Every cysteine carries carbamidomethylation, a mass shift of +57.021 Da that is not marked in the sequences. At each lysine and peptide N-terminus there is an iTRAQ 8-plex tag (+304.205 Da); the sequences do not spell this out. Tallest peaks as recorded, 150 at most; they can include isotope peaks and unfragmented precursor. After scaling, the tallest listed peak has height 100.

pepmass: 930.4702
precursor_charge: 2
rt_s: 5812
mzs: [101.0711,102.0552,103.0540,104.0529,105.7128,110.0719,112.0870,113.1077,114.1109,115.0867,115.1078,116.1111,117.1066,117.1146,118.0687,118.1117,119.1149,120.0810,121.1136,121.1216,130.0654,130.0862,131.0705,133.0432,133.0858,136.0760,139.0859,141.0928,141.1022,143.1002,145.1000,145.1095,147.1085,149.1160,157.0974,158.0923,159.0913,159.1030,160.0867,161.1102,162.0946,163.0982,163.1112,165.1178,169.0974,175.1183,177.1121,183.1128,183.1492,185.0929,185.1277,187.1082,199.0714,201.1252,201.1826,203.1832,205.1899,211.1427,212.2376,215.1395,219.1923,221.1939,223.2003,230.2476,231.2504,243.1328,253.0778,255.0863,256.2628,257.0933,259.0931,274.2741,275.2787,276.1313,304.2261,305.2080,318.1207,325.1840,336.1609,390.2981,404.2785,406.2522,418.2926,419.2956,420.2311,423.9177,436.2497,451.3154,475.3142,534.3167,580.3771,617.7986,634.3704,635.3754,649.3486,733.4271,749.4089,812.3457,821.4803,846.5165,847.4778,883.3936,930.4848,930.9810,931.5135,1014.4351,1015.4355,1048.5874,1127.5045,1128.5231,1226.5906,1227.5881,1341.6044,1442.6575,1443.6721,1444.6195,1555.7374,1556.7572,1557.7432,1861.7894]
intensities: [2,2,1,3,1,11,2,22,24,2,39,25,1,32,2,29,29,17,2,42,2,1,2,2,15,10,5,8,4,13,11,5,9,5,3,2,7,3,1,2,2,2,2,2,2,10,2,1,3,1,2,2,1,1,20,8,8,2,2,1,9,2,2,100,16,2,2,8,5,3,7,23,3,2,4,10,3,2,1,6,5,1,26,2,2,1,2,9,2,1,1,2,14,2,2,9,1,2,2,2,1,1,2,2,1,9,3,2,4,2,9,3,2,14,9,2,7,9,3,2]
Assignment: ITDVIMAFQAMCR (99%)
Formula: C73[13C]7H134N21[15N]O22S3
Mass error: -8.2 ppm
Share of listed intensity explained: 45%
Bonds covered: 8 of 12
Species: Homo sapiens
Observed mass: 1858.926 Da
Residues the ladder does not order: F8-C12
Annotated peaks:
121.1216 → reporter ion
115.1078 → reporter ion
117.1146 → reporter ion
119.1149 → reporter ion
118.1117 → reporter ion
418.2926 → b1
116.1111 → reporter ion
114.1109 → reporter ion
113.1077 → reporter ion
1442.6575 → y12
634.3704 → b3
175.1183 → y1
1443.6721 → y12 M+1
1014.4351 → y8
1226.5906 → y10
733.4271 → b4
390.2981 → a1
1127.5045 → y9
1227.5881 → y10 M+1
318.1207 → y2-NH3
104.0529 → Imm-M
1015.4355 → y8 M+1
158.0923 → y1-NH3
133.0432 → Imm-C(cam)
101.0711 → Imm-Q
121.1136 → reporter ion
812.3457 → y6
1048.5874 → b7
419.2956 → b1 M+1
846.5165 → b5
112.0870 → Imm-R-NH3
635.3754 → b3 M+1
1341.6044 → y11
117.1066 → reporter ion
883.3936 → y7

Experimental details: The specimen is from Homo sapiens. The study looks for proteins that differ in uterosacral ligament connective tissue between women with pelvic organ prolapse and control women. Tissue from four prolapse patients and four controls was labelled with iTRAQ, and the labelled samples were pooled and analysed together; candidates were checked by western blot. The sample: material: uterosacral ligament connective tissue. Enzyme used for proteolysis: trypsin. The data come from Q Exactive.